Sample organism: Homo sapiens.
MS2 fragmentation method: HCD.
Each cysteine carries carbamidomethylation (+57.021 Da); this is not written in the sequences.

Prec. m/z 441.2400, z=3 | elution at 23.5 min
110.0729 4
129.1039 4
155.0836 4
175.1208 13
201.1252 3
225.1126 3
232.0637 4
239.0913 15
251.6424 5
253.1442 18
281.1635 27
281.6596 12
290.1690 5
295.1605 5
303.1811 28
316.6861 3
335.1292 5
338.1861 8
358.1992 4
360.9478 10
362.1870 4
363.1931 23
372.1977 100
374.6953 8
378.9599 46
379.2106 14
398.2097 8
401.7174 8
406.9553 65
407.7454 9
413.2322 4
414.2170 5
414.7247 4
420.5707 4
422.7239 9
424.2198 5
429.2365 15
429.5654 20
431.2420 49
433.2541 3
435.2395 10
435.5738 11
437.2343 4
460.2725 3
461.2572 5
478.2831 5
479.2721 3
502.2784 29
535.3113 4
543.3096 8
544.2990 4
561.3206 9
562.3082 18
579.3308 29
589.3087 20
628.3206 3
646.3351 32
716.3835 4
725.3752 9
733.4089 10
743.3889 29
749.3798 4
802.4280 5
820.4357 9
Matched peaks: y1 = 175.1208, y2 = 303.1811, y3 = 431.2420, y4 = 502.2784, y4++ = 251.6424, y5 = 589.3087, y5++ = 295.1605, y6 = 646.3351, y7 = 743.3889, y7++ = 372.1977, y8++ = 422.7239, b3 = 379.2106, b4 = 478.2831, b5 = 579.3308, b5++ = 290.1690, b7 = 733.4089, b8 = 820.4357, y3-H2O = 413.2322, y3-NH3 = 414.2170, y6-H2O = 628.3206, y7-H2O = 725.3752, y7-H2O++ = 363.1931, b3-NH3 = 362.1870, b4-H2O = 460.2725, b4-NH3 = 461.2572, b5-H2O = 561.3206, b5-NH3 = 562.3082, b5-H2O++ = 281.1635, b5-NH3++ = 281.6596, b7-NH3 = 716.3835, b7-H2O++ = 358.1992, b8-H2O = 802.4280, b8-H2O++ = 401.7174, b9-H2O++ = 437.2343, p-H2O+++ = 435.2395, int PG = 155.0836, int VT = 201.1252, int HVT = 338.1861, immonium H = 110.0729, p-H2O+++ M+1 = 435.5738
Candidate peptides:
1) QLHVTPGSAQQR (firm, 99%)
Calculated monoisotopic mass: 1320.6898 Da
Explained intensity: 68%
Source protein: Bcl-2-like protein 2 (BCL2L2, Q92843)
Position in protein: 67-78
Taxon: Homo sapiens